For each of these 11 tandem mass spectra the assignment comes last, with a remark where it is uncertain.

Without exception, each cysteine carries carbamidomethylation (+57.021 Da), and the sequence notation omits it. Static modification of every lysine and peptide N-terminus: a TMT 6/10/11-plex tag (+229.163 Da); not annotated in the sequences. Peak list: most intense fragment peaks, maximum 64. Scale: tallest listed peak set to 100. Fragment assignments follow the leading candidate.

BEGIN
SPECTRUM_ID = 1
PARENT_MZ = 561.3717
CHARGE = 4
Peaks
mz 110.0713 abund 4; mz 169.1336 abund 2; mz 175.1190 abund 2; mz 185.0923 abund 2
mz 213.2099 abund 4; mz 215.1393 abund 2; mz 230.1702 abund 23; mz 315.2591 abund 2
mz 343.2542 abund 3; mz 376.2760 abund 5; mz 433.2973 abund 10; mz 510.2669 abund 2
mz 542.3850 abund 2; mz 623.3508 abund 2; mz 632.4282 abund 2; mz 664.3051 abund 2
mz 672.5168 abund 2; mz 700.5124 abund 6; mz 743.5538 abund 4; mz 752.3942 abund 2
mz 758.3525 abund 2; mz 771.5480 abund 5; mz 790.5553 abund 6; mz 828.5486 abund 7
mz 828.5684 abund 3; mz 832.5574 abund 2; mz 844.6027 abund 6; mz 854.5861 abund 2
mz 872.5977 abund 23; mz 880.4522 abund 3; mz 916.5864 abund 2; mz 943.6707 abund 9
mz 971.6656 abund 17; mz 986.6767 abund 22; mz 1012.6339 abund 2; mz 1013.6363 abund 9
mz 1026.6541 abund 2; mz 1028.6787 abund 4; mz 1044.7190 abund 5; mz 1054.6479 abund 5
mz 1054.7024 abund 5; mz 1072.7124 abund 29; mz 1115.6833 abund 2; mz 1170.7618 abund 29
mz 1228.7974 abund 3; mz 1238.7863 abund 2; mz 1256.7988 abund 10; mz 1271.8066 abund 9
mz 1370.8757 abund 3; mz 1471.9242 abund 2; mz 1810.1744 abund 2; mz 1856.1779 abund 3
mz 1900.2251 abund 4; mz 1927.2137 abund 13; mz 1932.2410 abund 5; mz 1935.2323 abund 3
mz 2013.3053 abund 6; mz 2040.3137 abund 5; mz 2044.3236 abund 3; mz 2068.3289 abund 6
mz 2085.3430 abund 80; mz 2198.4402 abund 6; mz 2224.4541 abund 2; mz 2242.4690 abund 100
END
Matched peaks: precursor 2242.4690 | b6 1072.7124 | y7 1170.7618 | b4 872.5977 | intact tag 230.1702 | y5 986.6767 | b5 971.6656 | y2 433.2973 | b8 1256.7988 | y8 1271.8066 | a5 943.6707 | a4 844.6027 | b2 700.5124 | y3 790.5553 | b3 771.5480 | y1 376.2760 | b6-H2O 1054.7024 | a6 1044.7190 | y12 1900.2251 | a3 743.5538 | a8 1228.7974 | b1 343.2542 | y9 1370.8757 | a2 672.5168 | y10 1471.9242 | b8-H2O 1238.7863 | a1 315.2591 | b4-H2O 854.5861 | b11 1810.1744
What it could be: {"LKATVTPSPVKGK": "secure, 99%"}
Calculated mass: 2241.4596 Da; Order taken from the database: P7-S8, P9-V10

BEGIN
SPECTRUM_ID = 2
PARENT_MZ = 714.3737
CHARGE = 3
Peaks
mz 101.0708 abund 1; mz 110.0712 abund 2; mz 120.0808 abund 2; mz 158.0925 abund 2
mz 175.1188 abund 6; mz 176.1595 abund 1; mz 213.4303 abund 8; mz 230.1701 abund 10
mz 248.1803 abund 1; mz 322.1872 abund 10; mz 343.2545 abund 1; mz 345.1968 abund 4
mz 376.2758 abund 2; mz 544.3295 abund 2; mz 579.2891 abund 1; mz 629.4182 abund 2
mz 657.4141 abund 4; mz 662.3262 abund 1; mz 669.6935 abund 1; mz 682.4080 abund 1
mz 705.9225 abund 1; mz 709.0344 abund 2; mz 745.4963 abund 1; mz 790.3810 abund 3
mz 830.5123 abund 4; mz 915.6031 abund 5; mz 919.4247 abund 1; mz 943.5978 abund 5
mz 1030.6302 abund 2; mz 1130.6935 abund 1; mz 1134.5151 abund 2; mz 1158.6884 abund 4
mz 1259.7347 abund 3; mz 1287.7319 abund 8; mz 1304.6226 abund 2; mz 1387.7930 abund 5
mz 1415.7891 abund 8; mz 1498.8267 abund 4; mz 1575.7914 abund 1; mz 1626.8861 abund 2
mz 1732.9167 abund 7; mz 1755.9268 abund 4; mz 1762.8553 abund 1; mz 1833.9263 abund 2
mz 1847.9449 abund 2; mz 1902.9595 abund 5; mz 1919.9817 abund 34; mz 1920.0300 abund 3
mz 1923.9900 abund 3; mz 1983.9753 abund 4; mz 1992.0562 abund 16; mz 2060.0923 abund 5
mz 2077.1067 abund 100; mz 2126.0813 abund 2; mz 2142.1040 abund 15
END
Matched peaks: intact tag 230.1701 | y2 322.1872 | b9 1415.7891 | b8 1287.7319 | y13-CH4SO 1732.9167 | y1 175.1188 | b5 943.5978 | a5 915.6031 | a9 1387.7930 | b12-CH4SO 1755.9268 | b7 1158.6884 | b1 345.1968 | b10-CH4SO 1498.8267 | b4 830.5123 | a8 1259.7347 | y6-CH4SO 790.3810 | b11-CH4SO 1626.8861 | y9-CH4SO 1134.5151 | b6 1030.6302 | y1-NH3 158.0925 | y11-CH4SO 1304.6226 | immonium F 120.0808 | y7-CH4SO 919.4247 | y4 579.2891 | y5-CH4SO 662.3262 | a7 1130.6935 | immonium Q 101.0708 | a3 745.4963
What it could be: {"DAKGISQEQM[+15.9949]QEFR": "secure, 99%"}
Calculated mass: 2140.0988 Da; Order taken from the database: A2-G4, Q11-E12

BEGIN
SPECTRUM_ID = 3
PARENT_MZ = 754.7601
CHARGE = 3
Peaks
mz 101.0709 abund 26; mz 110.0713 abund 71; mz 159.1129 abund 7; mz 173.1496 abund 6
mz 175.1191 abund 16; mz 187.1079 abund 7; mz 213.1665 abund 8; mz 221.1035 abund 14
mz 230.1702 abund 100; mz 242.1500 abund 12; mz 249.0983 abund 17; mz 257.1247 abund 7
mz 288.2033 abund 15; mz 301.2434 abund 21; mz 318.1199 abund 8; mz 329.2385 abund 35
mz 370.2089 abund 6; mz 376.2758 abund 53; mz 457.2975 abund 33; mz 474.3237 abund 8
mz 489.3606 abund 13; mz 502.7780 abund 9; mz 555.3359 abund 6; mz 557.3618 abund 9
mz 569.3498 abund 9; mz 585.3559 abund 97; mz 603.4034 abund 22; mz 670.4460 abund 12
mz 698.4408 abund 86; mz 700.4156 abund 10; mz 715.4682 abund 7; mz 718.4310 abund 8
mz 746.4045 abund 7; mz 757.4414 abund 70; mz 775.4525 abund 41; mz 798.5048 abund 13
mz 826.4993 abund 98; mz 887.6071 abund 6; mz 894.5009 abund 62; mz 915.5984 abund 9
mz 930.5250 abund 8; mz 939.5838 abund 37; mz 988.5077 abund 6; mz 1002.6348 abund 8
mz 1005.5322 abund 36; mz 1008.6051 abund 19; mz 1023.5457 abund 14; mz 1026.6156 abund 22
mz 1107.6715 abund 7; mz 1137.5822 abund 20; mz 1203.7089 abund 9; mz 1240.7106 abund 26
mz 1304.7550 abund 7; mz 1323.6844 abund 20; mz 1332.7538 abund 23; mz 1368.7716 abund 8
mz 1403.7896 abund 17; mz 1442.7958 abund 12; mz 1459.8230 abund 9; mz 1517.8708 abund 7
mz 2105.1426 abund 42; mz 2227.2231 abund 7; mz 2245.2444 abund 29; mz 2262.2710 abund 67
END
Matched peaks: intact tag 230.1702 | precursor 2262.2710 | b8 1332.7538 | b9 1403.7896 | y1 175.1191 | y2 288.2033 | b4 915.5984 | b7 1203.7089 | y8 930.5250 | b5 1002.6348 | a8 1304.7550 | y6 746.4045 | a4 887.6071
What it could be: {"TKNLSSNEAISLEEIR": "probable, 90%"}
Calculated mass: 2261.2633 Da; Order taken from the database: T1-L4, S6-N7, S11-E14

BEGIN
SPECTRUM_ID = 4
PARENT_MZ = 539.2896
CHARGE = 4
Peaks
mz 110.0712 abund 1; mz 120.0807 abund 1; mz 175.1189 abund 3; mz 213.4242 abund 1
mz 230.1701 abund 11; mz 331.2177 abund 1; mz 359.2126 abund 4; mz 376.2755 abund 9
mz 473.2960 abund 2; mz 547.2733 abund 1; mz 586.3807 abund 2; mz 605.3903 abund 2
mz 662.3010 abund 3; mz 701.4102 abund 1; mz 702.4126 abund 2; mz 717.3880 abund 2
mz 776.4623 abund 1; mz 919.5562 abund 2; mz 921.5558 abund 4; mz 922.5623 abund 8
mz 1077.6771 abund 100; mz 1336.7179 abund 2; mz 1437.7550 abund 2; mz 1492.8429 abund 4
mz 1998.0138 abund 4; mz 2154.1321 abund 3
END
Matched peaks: intact tag 230.1701 | y10 1492.8429 | y1 175.1189 | precursor 2154.1321 | b4 662.3010 | b8 1437.7550 | y6 717.3880 | b3 547.2733 | immonium F 120.0807
What it could be: {"AMDDKRFDEATQLR": "probable, 90%"}
Calculated mass: 2153.1305 Da; Order taken from the database: A1-D3, K5-D8, E9-L13

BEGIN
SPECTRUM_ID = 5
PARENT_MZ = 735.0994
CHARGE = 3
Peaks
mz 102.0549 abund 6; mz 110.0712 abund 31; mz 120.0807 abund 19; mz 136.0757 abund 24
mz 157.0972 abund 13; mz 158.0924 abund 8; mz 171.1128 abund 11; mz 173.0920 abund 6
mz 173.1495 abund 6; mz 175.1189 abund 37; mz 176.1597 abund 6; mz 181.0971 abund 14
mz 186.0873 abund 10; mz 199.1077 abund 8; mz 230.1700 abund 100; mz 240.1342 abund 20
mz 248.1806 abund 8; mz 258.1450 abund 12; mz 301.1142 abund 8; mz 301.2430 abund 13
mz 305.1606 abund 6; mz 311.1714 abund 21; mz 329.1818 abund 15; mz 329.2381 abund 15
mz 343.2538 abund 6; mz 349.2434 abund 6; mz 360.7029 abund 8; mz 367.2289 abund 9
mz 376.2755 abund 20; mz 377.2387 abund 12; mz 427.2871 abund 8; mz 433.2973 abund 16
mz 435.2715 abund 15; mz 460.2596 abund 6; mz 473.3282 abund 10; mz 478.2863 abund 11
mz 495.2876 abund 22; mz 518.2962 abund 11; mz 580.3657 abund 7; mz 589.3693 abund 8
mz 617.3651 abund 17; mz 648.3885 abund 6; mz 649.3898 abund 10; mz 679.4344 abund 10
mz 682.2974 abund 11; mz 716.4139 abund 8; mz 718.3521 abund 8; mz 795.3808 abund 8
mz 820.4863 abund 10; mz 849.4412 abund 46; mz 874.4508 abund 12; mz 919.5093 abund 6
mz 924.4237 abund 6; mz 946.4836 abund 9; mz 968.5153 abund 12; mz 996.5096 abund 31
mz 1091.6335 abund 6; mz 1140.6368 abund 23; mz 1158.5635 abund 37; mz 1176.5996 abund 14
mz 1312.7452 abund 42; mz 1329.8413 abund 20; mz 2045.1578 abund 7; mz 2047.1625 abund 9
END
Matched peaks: intact tag 230.1700 | immonium H 110.0712 | y8 1329.8413 | y1 376.2755 | immonium F 120.0807 | y2 433.2973 | b5 874.4508 | y4 679.4344 | y3 580.3657 | immonium E 102.0549 | b2 460.2596
What it could be: {"TEWLDGKHVVFGK": "probable, 90%"}
Calculated mass: 2202.2770 Da; Order taken from the database: T1-E2, W3-D5, G6-V9

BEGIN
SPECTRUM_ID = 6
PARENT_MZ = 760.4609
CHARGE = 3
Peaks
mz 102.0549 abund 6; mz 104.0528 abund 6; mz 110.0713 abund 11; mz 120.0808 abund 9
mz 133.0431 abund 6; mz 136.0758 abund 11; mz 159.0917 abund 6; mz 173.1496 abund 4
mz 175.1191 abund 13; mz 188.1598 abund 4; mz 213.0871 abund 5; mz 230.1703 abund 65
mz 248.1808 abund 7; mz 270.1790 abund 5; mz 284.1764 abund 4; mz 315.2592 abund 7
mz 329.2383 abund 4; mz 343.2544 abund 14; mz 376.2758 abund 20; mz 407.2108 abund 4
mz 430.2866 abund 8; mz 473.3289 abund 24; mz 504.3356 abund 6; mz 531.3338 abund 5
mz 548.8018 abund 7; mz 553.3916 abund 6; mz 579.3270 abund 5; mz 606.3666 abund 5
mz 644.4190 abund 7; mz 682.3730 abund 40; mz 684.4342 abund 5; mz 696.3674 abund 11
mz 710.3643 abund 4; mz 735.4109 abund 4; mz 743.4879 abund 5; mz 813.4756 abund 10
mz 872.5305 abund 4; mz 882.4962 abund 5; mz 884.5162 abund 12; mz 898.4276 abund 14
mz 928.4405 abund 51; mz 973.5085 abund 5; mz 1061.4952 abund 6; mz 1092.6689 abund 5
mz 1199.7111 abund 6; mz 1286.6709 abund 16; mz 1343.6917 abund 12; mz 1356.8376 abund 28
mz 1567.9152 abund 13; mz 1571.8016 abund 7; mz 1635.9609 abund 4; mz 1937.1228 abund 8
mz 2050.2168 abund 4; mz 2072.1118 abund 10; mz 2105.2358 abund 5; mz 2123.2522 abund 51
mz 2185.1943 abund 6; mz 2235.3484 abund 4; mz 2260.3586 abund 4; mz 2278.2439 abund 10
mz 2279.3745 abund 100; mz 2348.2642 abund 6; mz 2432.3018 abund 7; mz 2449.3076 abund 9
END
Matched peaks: precursor 2279.3745 | intact tag 230.1703 | y1 376.2758 | b1 343.2544 | b2 430.2866 | y13 1937.1228 | b4 644.4190 | a1 315.2592 | immonium E 102.0549 | y5 1092.6689 | b3 531.3338 | b5 743.4879 | y3 606.3666 | y4 735.4109 | b6 872.5305 | y10 1635.9609
What it could be: {"LSTLVETTLKETEK": "probable, 90%"}
Calculated mass: 2278.3604 Da; Order taken from the database: T7-L9, T12-E13

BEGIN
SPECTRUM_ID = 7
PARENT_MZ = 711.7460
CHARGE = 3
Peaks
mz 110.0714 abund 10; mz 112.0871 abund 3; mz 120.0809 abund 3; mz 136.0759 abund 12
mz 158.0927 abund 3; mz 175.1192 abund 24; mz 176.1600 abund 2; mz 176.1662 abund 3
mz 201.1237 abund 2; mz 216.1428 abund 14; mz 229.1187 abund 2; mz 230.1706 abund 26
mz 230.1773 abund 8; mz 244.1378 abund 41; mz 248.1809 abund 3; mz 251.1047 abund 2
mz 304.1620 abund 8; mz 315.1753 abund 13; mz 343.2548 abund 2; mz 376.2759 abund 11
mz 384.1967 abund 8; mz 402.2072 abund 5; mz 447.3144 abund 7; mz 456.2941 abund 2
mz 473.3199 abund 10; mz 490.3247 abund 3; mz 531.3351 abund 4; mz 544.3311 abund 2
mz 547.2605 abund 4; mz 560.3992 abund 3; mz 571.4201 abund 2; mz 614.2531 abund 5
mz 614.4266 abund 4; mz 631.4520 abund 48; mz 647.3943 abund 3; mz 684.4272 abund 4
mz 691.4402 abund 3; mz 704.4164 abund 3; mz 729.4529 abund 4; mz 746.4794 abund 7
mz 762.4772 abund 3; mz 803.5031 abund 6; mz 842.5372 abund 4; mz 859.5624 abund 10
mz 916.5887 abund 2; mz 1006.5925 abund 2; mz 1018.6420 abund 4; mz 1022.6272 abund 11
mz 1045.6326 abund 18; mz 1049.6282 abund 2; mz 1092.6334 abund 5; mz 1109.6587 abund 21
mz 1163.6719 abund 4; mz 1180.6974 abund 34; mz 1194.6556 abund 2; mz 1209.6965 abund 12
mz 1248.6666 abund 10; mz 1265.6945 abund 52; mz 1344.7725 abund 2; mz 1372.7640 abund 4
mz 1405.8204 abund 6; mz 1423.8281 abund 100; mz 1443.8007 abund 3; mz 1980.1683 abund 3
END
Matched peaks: intact tag 230.1706 | b5 1045.6326 | immonium Y 136.0759 | y1 376.2759 | y2 447.3144 | b3 803.5031 | y3 560.3992 | y5 762.4772 | y4 691.4402 | b4 916.5887
What it could be: {"KSEIEYYAMLAK": "probable, 90%"}
Calculated mass: 2132.2160 Da; Order taken from the database: K1-E3

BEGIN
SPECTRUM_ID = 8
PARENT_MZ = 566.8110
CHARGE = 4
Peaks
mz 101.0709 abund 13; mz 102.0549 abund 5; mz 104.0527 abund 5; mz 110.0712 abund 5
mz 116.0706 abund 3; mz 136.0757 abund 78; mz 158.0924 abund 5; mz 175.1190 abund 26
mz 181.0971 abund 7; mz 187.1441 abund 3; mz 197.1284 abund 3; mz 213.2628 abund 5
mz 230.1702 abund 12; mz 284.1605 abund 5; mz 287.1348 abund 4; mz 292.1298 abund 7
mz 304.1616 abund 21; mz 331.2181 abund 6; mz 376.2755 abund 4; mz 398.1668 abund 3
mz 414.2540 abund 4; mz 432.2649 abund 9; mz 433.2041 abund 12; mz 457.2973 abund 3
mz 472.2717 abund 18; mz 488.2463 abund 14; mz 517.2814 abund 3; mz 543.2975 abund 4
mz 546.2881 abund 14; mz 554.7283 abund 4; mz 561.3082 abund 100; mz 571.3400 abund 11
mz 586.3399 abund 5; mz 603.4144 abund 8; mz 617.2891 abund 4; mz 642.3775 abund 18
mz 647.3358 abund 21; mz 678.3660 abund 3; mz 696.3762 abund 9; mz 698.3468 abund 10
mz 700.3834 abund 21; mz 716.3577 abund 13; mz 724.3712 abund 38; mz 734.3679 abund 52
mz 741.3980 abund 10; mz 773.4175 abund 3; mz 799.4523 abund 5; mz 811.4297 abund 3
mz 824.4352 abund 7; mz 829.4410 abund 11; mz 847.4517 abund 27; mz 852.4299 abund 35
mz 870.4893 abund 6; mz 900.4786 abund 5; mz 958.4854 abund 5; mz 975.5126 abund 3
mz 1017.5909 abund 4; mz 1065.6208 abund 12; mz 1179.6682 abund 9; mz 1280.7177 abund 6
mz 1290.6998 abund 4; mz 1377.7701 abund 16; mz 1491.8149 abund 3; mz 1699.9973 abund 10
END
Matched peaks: y13^2 847.4517 | y1 175.1190 | b2 472.2717 | b4 642.3775 | y10 1377.7701 | immonium Q 101.0709 | y7 1065.6208 | intact tag 230.1702 | b3 571.3400 | y8 1179.6682 | y3 603.4144 | y9 1280.7177 | immonium M 104.0527 | y1-NH3 158.0924 | b5 773.4175 | y11 1491.8149
What it could be: {"NQVAMNPTNTVFDAKR": "secure, 99%"}
Calculated mass: 2263.2149 Da; Order taken from the database: N1-Q2, T10-D13, A14-K15

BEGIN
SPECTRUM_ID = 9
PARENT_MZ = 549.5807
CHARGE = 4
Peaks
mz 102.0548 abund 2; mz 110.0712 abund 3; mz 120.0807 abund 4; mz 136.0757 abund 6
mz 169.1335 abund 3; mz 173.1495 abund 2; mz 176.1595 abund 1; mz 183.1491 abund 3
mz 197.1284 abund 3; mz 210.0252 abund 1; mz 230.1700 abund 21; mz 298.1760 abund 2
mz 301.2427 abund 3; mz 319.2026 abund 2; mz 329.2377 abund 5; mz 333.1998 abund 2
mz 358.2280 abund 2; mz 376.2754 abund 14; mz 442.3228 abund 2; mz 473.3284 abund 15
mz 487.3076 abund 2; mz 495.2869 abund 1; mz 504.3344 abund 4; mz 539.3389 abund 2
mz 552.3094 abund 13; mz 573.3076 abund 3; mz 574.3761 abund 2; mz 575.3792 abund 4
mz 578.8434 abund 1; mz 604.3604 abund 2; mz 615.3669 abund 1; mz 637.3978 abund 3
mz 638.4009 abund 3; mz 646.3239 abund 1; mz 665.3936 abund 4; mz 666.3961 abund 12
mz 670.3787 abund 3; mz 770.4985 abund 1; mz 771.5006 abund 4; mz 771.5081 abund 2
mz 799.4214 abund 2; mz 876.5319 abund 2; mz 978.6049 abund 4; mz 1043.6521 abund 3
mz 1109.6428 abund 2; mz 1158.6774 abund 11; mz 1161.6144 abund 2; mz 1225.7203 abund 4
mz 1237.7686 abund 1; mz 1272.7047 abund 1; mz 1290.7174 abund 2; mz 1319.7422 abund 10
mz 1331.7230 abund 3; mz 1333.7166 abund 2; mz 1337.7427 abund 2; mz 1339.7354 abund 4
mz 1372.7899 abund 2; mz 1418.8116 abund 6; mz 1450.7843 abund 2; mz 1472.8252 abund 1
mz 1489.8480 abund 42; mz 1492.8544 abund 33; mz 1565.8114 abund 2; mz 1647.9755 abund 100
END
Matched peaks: intact tag 230.1700 | y1 376.2754 | y11^3 552.3094 | immonium Y 136.0757 | b1 329.2377 | a1 301.2427 | b2 442.3228 | immonium E 102.0548 | y3 604.3604 | y6 1237.7686
What it could be: {"VIVGGSSEYKINNK": "probable, 90%"}
Calculated mass: 2194.2930 Da; Order taken from the database: G4-E8, Y9-I11

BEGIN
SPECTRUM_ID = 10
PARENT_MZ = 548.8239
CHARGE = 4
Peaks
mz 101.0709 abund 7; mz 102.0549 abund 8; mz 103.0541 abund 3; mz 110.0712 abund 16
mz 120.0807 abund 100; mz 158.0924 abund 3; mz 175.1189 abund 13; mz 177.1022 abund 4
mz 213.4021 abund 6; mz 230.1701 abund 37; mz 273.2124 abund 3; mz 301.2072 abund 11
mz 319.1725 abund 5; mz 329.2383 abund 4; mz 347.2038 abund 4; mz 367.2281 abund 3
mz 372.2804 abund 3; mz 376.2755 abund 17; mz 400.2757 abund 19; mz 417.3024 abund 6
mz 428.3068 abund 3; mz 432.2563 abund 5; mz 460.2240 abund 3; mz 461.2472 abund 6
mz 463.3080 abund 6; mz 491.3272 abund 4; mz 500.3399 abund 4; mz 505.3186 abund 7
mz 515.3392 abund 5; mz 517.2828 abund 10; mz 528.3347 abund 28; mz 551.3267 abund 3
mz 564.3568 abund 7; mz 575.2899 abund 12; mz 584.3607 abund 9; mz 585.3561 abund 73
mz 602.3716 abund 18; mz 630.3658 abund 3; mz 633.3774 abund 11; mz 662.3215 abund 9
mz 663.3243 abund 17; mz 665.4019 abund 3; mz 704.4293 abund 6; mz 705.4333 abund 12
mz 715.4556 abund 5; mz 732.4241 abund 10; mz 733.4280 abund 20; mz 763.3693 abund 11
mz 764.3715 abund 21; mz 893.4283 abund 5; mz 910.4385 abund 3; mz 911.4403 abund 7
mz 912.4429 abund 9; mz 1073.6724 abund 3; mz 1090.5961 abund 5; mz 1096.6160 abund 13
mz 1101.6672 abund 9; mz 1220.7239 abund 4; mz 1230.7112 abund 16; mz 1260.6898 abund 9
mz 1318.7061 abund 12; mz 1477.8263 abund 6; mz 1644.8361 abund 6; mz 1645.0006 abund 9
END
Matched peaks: intact tag 230.1701 | b4 602.3716 | y1 376.2755 | y4 633.3774 | b4-H2O 584.3607 | immonium E 102.0549 | y2 505.3186 | immonium Q 101.0709 | y9 1477.8263 | b5 715.4556 | b3 515.3392 | b1 329.2383 | y7 1220.7239 | b2 428.3068
What it could be: {"VVSSIEQKTEGAEK": "probable, 90%"}
Calculated mass: 2191.2668 Da; Order taken from the database: E6-Q7, K8-E10, G11-A12

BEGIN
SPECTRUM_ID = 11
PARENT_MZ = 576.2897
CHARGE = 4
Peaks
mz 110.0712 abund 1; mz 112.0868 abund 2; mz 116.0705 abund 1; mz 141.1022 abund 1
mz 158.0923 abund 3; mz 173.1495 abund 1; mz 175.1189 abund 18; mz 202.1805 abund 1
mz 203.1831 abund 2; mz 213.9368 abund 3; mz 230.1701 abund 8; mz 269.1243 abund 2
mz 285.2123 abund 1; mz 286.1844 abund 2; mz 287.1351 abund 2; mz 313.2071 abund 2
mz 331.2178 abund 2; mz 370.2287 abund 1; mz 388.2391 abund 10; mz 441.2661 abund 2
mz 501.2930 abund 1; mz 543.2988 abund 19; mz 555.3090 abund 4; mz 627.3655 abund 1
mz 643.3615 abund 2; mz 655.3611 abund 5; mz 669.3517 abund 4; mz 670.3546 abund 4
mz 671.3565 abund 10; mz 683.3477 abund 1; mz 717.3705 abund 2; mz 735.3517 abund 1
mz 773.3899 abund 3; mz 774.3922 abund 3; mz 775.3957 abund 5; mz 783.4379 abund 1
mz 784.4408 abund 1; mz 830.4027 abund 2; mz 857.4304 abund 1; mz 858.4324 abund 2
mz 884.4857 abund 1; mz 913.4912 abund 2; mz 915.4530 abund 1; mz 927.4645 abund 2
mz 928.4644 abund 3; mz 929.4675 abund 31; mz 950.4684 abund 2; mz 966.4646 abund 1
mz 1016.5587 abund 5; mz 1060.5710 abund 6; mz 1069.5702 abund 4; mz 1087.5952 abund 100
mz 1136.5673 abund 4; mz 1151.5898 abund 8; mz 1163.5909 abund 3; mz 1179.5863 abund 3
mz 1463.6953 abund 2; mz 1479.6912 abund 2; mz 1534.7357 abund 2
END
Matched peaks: y1 175.1189 | intact tag 230.1701 | y1-NH3 158.0923 | y8 928.4644 | b5 643.3615 | immonium R-NH3 112.0868 | b1 331.2178 | y16^2 830.4027 | y2-H2O 313.2071
What it could be: {"TPGTGGSPQGSFADGQPAERR": "uncertain, 40%", "something else": "uncertain, 60%"}

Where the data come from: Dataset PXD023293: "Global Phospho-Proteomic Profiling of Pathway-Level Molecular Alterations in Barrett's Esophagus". Species: Homo sapiens. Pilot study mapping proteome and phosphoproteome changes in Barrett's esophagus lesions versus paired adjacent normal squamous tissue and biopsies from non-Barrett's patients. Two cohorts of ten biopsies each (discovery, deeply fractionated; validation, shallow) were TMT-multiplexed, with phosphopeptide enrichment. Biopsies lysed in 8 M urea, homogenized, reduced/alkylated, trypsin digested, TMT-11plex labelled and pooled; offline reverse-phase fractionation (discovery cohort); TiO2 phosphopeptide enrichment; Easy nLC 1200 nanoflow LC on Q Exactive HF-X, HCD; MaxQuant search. The peptides come from proteins digested with trypsin. Source instrument: Q Exactive HF-X. Fragment m/z values are singly charged equivalents where a charge could be assigned, and as recorded otherwise.